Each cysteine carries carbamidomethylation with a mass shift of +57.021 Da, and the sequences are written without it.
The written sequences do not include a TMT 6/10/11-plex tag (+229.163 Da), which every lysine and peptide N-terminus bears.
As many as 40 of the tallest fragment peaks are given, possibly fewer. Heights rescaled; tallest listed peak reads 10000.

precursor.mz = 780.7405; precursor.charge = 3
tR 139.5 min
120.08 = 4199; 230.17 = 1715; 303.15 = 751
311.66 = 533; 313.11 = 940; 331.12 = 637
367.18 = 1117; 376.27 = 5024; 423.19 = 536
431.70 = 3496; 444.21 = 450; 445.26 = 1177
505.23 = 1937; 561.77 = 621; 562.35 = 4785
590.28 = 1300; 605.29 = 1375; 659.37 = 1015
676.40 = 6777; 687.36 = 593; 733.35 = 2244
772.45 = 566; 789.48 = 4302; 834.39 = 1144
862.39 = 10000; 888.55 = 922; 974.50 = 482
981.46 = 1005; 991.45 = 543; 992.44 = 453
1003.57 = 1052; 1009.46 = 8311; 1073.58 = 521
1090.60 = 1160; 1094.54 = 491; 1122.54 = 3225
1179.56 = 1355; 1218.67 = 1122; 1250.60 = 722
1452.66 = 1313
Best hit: TNCQEFLGASDVINWK 0.99
Modifications: only the fixed ones; Precursor error: +0.5 ppm; Explained intensity: 84%; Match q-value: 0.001; Protein: Glycine N-acyltransferase-like protein (GLYAT, A0ABI7YFY7); Protein's organism: Felis catus; Neutral mass: 2339.200 Da; Peptide ends: one end was not made by the enzyme; Order not fixed by the main ion series: T1-N2
Annotation: y1 (376.27) | y2 (562.35) | y3 (676.40) | y4 (789.48) | y5 (888.55) | y6 (1003.57) | y7 (1090.60) | y9 (1218.67) | b2 (445.26) | b3 (605.29) | b4 (733.35) | b5 (862.39) | b6 (1009.46) | b7 (1122.54) | b8 (1179.56) | b9 (1250.60) | b11 (1452.66) | y3-NH3 (659.37) | y4-NH3 (772.45) | y7-NH3 (1073.58) | b6-H2O (991.45) | b6-NH3 (992.44) | a5 (834.39) | a6 (981.46) | a7 (1094.54) | int. GASD (331.12) | imm F (120.08) | cleaved tag (230.17)

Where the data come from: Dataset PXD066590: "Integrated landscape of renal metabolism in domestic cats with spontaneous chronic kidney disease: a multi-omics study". The sample is from Felis catus. Tissue bead-beaten in RIPA, spiked with beta-lactoglobulin, reduced, alkylated, acetone precipitated, trypsin/Lys-C digested, TMT 6-plex labelled, pooled, RP and SCX cleaned; nanoLC-MS/MS on Orbitrap Fusion Lumos, three injections per TMT set. The sample: material: kidney cortex. The proteins were cleaved with trypsin. These spectra were measured on Orbitrap Fusion Lumos.